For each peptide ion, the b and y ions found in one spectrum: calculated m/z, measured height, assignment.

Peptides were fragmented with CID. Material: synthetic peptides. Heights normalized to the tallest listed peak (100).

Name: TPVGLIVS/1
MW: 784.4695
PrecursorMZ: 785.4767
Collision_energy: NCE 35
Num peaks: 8
298.176 3 b3
355.198 5 b4
468.282 25 b5
488.308 2 y5
581.366 97 b6
587.376 1 y6
680.434 100 b7
684.429 2 y7

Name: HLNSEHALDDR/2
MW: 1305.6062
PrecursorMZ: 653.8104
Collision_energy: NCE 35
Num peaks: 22
251.150 30 b2
290.146 50 y2
291.138 6 b5^2
365.193 3 b3
405.173 6 y3
452.225 2 b4
518.257 8 y4
528.739 6 y9^2
566.755 1 b10^2
581.268 14 b5
585.281 35 y10^2
589.294 12 y5
718.327 9 b6
726.353 28 y6
789.364 8 b7
855.396 7 y7
902.448 8 b8
942.428 25 y8
1017.475 88 b9
1056.470 100 y9
1132.502 21 b10
1169.555 9 y10

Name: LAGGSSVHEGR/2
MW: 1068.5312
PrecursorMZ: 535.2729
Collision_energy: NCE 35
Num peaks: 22
185.128 5 b2
232.140 10 y2
242.150 1 b3
299.171 2 b4
342.675 2 y6^2
361.183 14 y3
386.203 4 b5
414.702 8 y8^2
443.212 100 y9^2
473.235 1 b6
478.731 48 y10^2
498.242 34 y4
572.304 2 b7
597.310 11 y5
684.342 17 y6
709.363 10 b8
771.374 10 y7
828.396 6 y8
838.405 13 b9
885.417 34 y9
895.427 1 b10
956.454 4 y10

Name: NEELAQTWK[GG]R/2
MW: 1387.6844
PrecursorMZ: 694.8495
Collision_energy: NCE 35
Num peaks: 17
244.093 40 b2
373.135 40 b3
417.257 42 y2
486.219 38 b4
557.257 25 b5
573.307 21 y8^2
603.336 78 y3
637.828 84 y9^2
685.315 42 b6
704.384 72 y4
786.363 34 b7
832.442 88 y5
903.480 100 y6
972.442 6 b8
1016.564 45 y7
1145.606 13 y8
1214.580 16 b9

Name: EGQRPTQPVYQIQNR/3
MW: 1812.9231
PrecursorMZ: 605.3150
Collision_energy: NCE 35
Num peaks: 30
265.656 2 y4^2
289.162 7 y2
329.685 2 y5^2
335.169 2 b6^2
399.199 23 b7^2
411.217 29 y6^2
417.220 38 y3
447.725 11 b8^2
471.231 5 b4
497.259 80 b9^2
509.277 72 y8^2
530.305 35 y4
573.307 4 y9^2
578.791 37 b10^2
623.831 1 y10^2
642.820 17 b11^2
658.363 40 y5
669.331 3 b6
672.357 7 y11^2
699.362 36 b12^2
750.408 9 y12^2
763.392 12 b13^2
797.390 40 b7
814.437 3 y13^2
820.413 7 b14^2
821.426 100 y6
920.495 4 y7
993.511 10 b9
1017.548 28 y8
1156.575 1 b10

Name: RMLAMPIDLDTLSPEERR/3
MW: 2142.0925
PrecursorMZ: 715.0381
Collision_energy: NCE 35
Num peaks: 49
230.635 6 y3^2
288.149 3 b2
295.156 1 y4^2
302.159 2 b5^2
331.220 11 y2
343.683 7 y5^2
350.685 2 b6^2
387.199 9 y6^2
401.233 3 b3
407.227 2 b7^2
443.741 3 y7^2
460.263 6 y3
464.741 4 b8^2
472.270 11 b4
494.265 100 y8^2
521.283 3 b9^2
551.778 9 y9^2
578.796 6 b10^2
589.305 5 y4
603.311 25 b5
608.320 77 y10^2
629.320 19 b11^2
665.833 6 y11^2
686.358 33 y5
700.363 21 b6
722.376 1 y12^2
729.378 2 b13^2
770.902 11 y13^2
773.390 9 y6
777.905 2 b14^2
813.447 14 b7
836.422 8 y14^2
842.426 5 b15^2
871.941 8 y15^2
886.474 20 y7
906.947 3 b16^2
928.474 85 b8
984.998 28 b17^2
987.522 7 y8
994.003 46 y17^2
1041.558 7 b9
1102.549 3 y9
1156.585 53 b10
1215.633 1 y10
1257.633 7 b11
1370.717 2 b12
1457.749 3 b13
1683.844 4 b15
1812.887 6 b16

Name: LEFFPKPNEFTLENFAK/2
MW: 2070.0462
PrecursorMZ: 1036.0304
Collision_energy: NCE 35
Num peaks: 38
365.218 3 y3
390.202 11 b3
479.261 11 y4
537.271 5 b4
606.798 2 y10^2
608.304 8 y5
634.324 1 b5
655.325 12 y11^2
719.372 10 y12^2
721.388 6 y6
732.382 2 b12^2
762.419 3 b6
767.899 63 y13^2
796.903 3 b13^2
822.436 10 y7
841.433 31 y14^2
853.925 3 b14^2
859.471 1 b7
914.967 59 y15^2
927.459 22 b15^2
969.504 11 y8
973.514 2 b8
979.488 6 y16^2
1098.547 5 y9
1102.557 5 b9
1212.589 3 y10
1249.625 7 b10
1309.642 100 y11
1350.673 9 b11
1437.737 7 y12
1463.757 5 b12
1534.790 64 y13
1592.800 10 b13
1681.858 2 y14
1706.842 4 b14
1828.927 2 y15
1853.911 3 b15
1924.948 2 b16